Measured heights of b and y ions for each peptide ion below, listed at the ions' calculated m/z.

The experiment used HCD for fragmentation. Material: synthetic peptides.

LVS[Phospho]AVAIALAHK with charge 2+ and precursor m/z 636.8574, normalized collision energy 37
723.451 | 100 = y7+ / 284.172 | 64 = y2+ / 539.330 | 49 = y5+ / 652.414 | 36 = y6+ /
822.520 | 36 = y8+ / 355.209 | 35 = y3+ / 213.160 | 29 = b2+ / 468.293 | 21 = y4+ /
893.557 | 15 = y9+ / 147.113 | 13 = y1+ / 1060.555 | 13 = y10+ / 380.158 | 12 = b3+ /
411.763 | 5 = y8++ / 451.195 | 4 = b4+ / 362.229 | 2 = y7++ / 550.264 | 2 = b5+ /
621.301 | 2 = b6+

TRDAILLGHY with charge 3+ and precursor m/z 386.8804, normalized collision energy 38
444.220 | 100 = b4+ / 373.183 | 90 = b3+ / 557.304 | 51 = b5+ / 319.140 | 45 = y2+ /
182.081 | 41 = y1+ / 376.162 | 34 = y3+ / 489.246 | 21 = y4+ / 258.156 | 9 = b2+ /
602.330 | 6 = y5+ / 670.388 | 6 = b6+ / 187.095 | 3 = b3++

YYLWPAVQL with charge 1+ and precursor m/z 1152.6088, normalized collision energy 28
527.319 | 100 = y5+ / 440.218 | 28 = b3+ / 327.134 | 26 = b2+ / 713.398 | 22 = y6+ /
626.297 | 14 = b4+ / 260.160 | 11 = y2+ / 893.456 | 9 = b7+ / 359.229 | 8 = y3+ /
794.387 | 5 = b6+ / 723.350 | 3 = b5+ / 1021.514 | 2 = b8+

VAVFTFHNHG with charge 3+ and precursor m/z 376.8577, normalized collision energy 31
327.141 | 100 = y3+ / 171.113 | 86 = b2+ / 464.200 | 83 = y4+ / 712.316 | 71 = y6+ /
611.268 | 61 = y5+ / 213.098 | 58 = y2+ / 859.385 | 38 = y7+ / 306.138 | 26 = y5++ /
356.662 | 24 = y6++ / 430.196 | 22 = y7++ / 232.604 | 15 = y4++

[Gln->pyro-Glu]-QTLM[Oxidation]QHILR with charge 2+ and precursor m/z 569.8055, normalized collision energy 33
288.203 | 100 = y2+ / 666.405 | 93 = y5+ / 401.287 | 89 = y3+ / 175.119 | 88 = y1+ /
407.224 | 45 = y6++ / 738.324 | 35 = b6+ / 326.171 | 34 = b3+ / 473.206 | 31 = b4+ /
463.766 | 24 = y7++ / 851.408 | 22 = b7+ / 813.440 | 20 = y6+ / 964.492 | 12 = b8+ /
269.677 | 11 = y4++ / 333.706 | 8 = y5++ / 213.087 | 7 = b2+ / 601.265 | 6 = b5+ /
514.289 | 4 = y8++

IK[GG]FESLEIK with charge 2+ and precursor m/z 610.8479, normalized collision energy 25
865.467 | 100 = y7+ / 554.306 | 39 = y8++ / 356.229 | 25 = b2+ / 260.197 | 21 = y2+ /
961.499 | 20 = b7+ / 718.398 | 13 = y6+ / 147.113 | 12 = y1+ / 1074.583 | 11 = b8+ /
1107.604 | 11 = y8+ / 589.356 | 9 = y5+ / 503.298 | 6 = b3+ / 719.372 | 5 = b5+ /
389.239 | 4 = y3+ / 632.340 | 4 = b4+ / 832.456 | 4 = b6+ / 502.324 | 2 = y4+

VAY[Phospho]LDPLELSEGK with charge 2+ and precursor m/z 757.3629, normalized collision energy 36
872.472 | 100 = y8+ / 414.142 | 85 = b3+ / 171.113 | 36 = b2+ / 420.209 | 32 = y4+ /
987.499 | 29 = y9+ / 533.293 | 26 = y5+ / 204.134 | 22 = y2+ / 662.336 | 17 = y6+ /
1100.583 | 14 = y10+ / 642.253 | 11 = b5+ / 147.113 | 10 = y1+ / 333.177 | 9 = y3+ /
527.227 | 9 = b4+ / 775.420 | 6 = y7+ / 1343.613 | 6 = y11+ / 852.390 | 2 = b7+

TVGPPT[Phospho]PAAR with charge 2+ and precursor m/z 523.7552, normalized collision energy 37
414.246 | 100 = y4+ / 395.186 | 41 = y7++ / 692.313 | 41 = y6+ / 201.123 | 36 = b2+ /
175.119 | 19 = y1+ / 846.387 | 19 = y8+ / 346.660 | 18 = y6++ / 258.145 | 10 = b3+ /
355.198 | 10 = b4+ / 246.156 | 6 = y2+ / 789.365 | 5 = y7+ / 423.697 | 4 = y8++

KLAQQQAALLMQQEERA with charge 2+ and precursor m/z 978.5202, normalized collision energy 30
891.399 | 100 = y7+ / 1004.483 | 96 = y8+ / 1117.567 | 86 = y9+ / 1259.641 | 85 = y11+ /
1188.604 | 84 = y10+ / 760.358 | 53 = y6+ / 1387.700 | 45 = y12+ / 952.557 | 34 = b9+ /
632.300 | 30 = y5+ / 375.199 | 28 = y3+ / 1065.641 | 27 = b10+ / 246.156 | 23 = y2+ /
313.223 | 23 = b3+ / 697.399 | 22 = b6+ / 768.436 | 22 = b7+ / 933.996 | 22 = b16++ /
839.473 | 21 = b8+ / 1515.758 | 20 = y13+ / 504.241 | 19 = y4+ / 569.341 | 19 = b5+ /
1196.682 | 15 = b11+ / 441.282 | 13 = b4+ / 242.186 | 12 = b2+ / 914.473 | 12 = y16++ /
694.354 | 5 = y12++ / 758.383 | 5 = y13++ / 857.931 | 5 = y15++

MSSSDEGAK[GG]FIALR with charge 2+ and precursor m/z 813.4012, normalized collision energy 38
989.589 | 100 = y8+ / 619.393 | 64 = y5+ / 175.119 | 53 = y1+ / 1118.632 | 53 = y9+ /
359.240 | 50 = y3+ / 861.531 | 36 = y6+ / 472.324 | 34 = y4+ / 932.568 | 34 = y7+ /
1233.659 | 31 = y10+ / 219.080 | 20 = b2+ / 1320.691 | 20 = y11+ / 1407.723 | 20 = y12+ /
288.203 | 17 = y2+ / 1494.755 | 11 = y13+

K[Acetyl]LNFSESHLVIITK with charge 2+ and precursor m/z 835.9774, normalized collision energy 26
248.160 | 100 = y2+ / 1126.647 | 93 = y10+ / 1387.758 | 84 = y12+ / 284.197 | 81 = b2+ /
361.245 | 79 = y3+ / 398.240 | 75 = b3+ / 694.383 | 70 = y12++ / 1310.710 | 67 = b11+ /
1197.626 | 61 = b10+ / 474.329 | 60 = y4+ / 1273.715 | 49 = y11+ / 910.572 | 47 = y8+ /
1423.794 | 44 = b12+ / 655.859 | 42 = b11++ / 545.308 | 34 = b4+ / 147.113 | 33 = y1+ /
573.397 | 32 = y5+ / 599.317 | 29 = b10++ / 1039.615 | 25 = y9+ / 823.540 | 22 = y7+ /
1098.558 | 21 = b9+ / 750.925 | 20 = y13++ / 686.481 | 10 = y6+ / 985.474 | 9 = b8+ /
712.401 | 8 = b12++ / 762.925 | 8 = b13++ / 632.340 | 7 = b5+ / 563.827 | 6 = y10++

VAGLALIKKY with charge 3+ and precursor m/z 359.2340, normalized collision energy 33
310.176 | 100 = y2+ / 438.271 | 88 = y3+ / 171.113 | 70 = b2+ / 735.476 | 53 = y6+ /
551.355 | 44 = y4+ / 664.439 | 38 = y5+ / 368.242 | 32 = y6++ / 182.081 | 21 = y1+ /
453.295 | 18 = y8++ / 332.723 | 15 = y5++ / 424.784 | 11 = y7++ / 488.813 | 9 = y9++ /
228.134 | 5 = b3+ / 905.582 | 4 = y8+ / 276.181 | 3 = y4++ / 848.560 | 3 = y7+

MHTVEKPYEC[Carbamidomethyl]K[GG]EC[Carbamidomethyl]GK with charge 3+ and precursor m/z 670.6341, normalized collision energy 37
269.107 | 100 = b2+ / 1284.535 | 57 = y9+ / 364.165 | 22 = y3+ / 895.376 | 18 = y6+ /
1024.419 | 15 = y7+ / 735.345 | 13 = y5+ / 370.154 | 12 = b3+ / 204.134 | 11 = y2+ /
642.771 | 11 = y9++ / 871.398 | 9 = y13++ / 493.208 | 8 = y4+ / 1187.482 | 8 = y8+ /
147.113 | 6 = y1+ / 706.818 | 6 = y10++

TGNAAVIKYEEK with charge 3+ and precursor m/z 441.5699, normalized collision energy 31
809.440 | 100 = y6+ / 568.261 | 92 = y4+ / 696.356 | 88 = y5+ / 908.509 | 67 = y7+ /
159.076 | 47 = b2+ / 276.155 | 42 = y2+ / 979.546 | 40 = y8+ / 611.327 | 38 = y11++ /
490.277 | 34 = y8++ / 525.795 | 34 = y9++ / 147.113 | 32 = y1+ / 454.758 | 19 = y7++ /
582.817 | 17 = y10++ / 273.119 | 11 = b3+ / 1050.583 | 11 = y9+ / 415.194 | 10 = b5+ /
344.156 | 8 = b4+ / 348.682 | 7 = y5++ / 918.504 | 5 = b9+ / 514.262 | 4 = b6+ /
588.798 | 3 = b11++